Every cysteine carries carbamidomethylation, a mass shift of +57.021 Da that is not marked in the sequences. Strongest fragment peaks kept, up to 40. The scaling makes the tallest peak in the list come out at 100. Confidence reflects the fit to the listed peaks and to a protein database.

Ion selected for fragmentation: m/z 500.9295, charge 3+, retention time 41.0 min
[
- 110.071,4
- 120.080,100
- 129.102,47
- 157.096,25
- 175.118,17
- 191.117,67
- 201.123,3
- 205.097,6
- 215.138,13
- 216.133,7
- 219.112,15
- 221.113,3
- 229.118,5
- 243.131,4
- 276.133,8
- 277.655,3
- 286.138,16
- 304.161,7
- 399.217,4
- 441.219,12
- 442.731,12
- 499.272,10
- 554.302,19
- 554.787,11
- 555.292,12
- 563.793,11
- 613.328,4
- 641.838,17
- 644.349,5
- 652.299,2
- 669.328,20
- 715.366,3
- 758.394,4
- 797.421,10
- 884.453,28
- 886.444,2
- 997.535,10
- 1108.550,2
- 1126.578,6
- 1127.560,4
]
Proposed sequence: AFGVELSKDIHER
Probability: 0.99
Alternatives: none close
Mods: none
Bonds covered: 12 of 12
Protein match: Uncharacterized protein (NITMOv2_3625, A0A0K2GHC7)
Position in protein: 175-187
Species: Nitrospira moscoviensis
Residues whose order the peaks leave open: none
Interpreted peaks:
[
- 110.071,4 [imm H]
- 120.080,100 [imm F]
- 129.102,47 [int. GV-CO]
- 157.096,25 [int. GV]
- 175.118,17 [y1]
- 191.117,67 [a2]
- 201.123,3 [int. LS]
- 205.097,6 [int. FG]
- 215.138,13 [int. EL-CO]
- 216.133,7 [int. SK]
- 219.112,15 [b2]
- 221.113,3 [y3²⁺]
- 229.118,5 [int. VE]
- 243.131,4 [int. EL]
- 276.133,8 [b3]
- 277.655,3 [y4²⁺]
- 286.138,16 [int. GVE]
- 304.161,7 [y2]
- 399.217,4 [y6²⁺]
- 441.219,12 [y3]
- 442.731,12 [y7²⁺]
- 499.272,10 [y8²⁺]
- 554.302,19 [y4]
- 554.787,11 [y9-H2O²⁺]
- 555.292,12 [y9-H2O²⁺ isotope]
- 563.793,11 [y9²⁺]
- 613.328,4 [y10²⁺]
- 641.838,17 [y11²⁺]
- 644.349,5 [unknown]
- 652.299,2 [y5-NH3]
- 669.328,20 [y5]
- 715.366,3 [y12²⁺]
- 758.394,4 [unknown]
- 797.421,10 [y6]
- 884.453,28 [y7]
- 886.444,2 [unknown]
- 997.535,10 [y8]
- 1108.550,2 [unknown]
- 1126.578,6 [y9]
- 1127.560,4 [unknown]
]

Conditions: Organism(s): Nitrospira moscoviensis. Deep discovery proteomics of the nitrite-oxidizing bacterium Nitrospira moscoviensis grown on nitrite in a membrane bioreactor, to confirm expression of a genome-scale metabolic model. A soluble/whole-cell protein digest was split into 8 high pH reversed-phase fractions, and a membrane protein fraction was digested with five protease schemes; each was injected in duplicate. Recorded for this sample: run type: fraction series; strain: M-1; genome: NZ_CP011801.1; material: cells; medium: NOB mineral salts medium with nitrite; setting: membrane bioreactor, steady state; extract: soluble protein fraction, high pH reversed-phase fractionated; fraction: high pH fraction 8. Peptides were produced with trypsin as the protease. Spectrometer: Q Exactive.